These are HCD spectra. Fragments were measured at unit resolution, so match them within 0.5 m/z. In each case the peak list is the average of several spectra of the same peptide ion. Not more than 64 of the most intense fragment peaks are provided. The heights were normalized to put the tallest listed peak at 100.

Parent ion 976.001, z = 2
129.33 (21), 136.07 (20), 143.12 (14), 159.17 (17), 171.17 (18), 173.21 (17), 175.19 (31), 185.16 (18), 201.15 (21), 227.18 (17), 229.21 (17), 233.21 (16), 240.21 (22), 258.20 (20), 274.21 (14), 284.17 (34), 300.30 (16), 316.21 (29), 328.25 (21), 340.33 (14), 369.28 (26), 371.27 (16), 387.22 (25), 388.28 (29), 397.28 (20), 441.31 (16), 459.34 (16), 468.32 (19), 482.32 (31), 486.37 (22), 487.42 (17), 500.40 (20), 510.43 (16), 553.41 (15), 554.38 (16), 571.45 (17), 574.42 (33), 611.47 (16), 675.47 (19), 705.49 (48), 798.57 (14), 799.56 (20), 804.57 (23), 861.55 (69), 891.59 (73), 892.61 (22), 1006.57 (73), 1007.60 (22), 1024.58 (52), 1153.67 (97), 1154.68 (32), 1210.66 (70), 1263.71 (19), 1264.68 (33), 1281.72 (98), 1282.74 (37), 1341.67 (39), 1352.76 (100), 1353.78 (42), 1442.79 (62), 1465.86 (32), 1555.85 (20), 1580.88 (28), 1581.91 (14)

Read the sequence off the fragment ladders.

Precursor at m/z 976.001 and 2+, hence neutral mass 1949.987 Da.

With water plus a proton (19.018) as the starting point, the y ladder from the C-terminus reads:
y1 175.19: +156.17 = R
y2 274.21: +99.02 = V
y3 388.28: +114.07 = N
y4 487.42: +99.14 = V
y5 574.42: +87.00 = S
y6 705.49: +131.07 = M
y7 804.57: +99.08 = V
y8 891.59: +87.02 = S
y9 1006.57: +114.98 = D
y10 1153.67: +147.10 = F
y11 1281.72: +128.05 = K/Q
y12 1352.76: +71.04 = A
y13 1465.86: +113.10 = L/I
y14 1580.88: +115.02 = D
Mass difference, last y ion to MH+: 370.11 = residues not identified by this step

b series, N-terminal end first, starting from the mass of a proton (1.007):
b2 171.17: +170.16 = a gap consistent with A + V, or G + L/I
b3 258.20: +87.03 = S
b4 371.27: +113.07 = L/I
b5 486.37: +115.10 = D
b(n) 798.57: +312.20 = maybe R + R

Reading, N- to C-terminus: [170.16 Da]SLDLA(K/Q)FDSVMSVNVR (unresolved stretches are given as masses). Leu and Ile weigh the same, so both are written L.

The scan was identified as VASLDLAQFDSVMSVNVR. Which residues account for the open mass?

170.16 Da is VA, whose residues add up to 170.106.
The peptide's calculated mass is 1949.988 Da.

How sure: almost certain
Identified fragments: 143.12: a(2), 171.17: b(2), 175.19: y(1), 240.21: b(3)-H2O, 258.20: b(3), 274.21: y(2), 371.27: b(4), 388.28: y(3), 468.32: b(5)-H2O, 486.37: b(5), 487.42: y(4), 571.45: a(6), 574.42: y(5), 705.49: y(6), 798.57: b(8), 804.57: y(7), 891.59: y(8), 892.61: y(8) 13C, 1006.57: y(9), 1007.60: y(9) 13C, 1153.67: y(10), 1154.68: y(10) 13C, 1263.71: y(11)-H2O, 1264.68: y(11)-NH3, 1281.72: y(11), 1282.74: y(11) 13C, 1352.76: y(12), 1353.78: y(12) 13C, 1465.86: y(13), 1580.88: y(14), 1581.91: y(14) 13C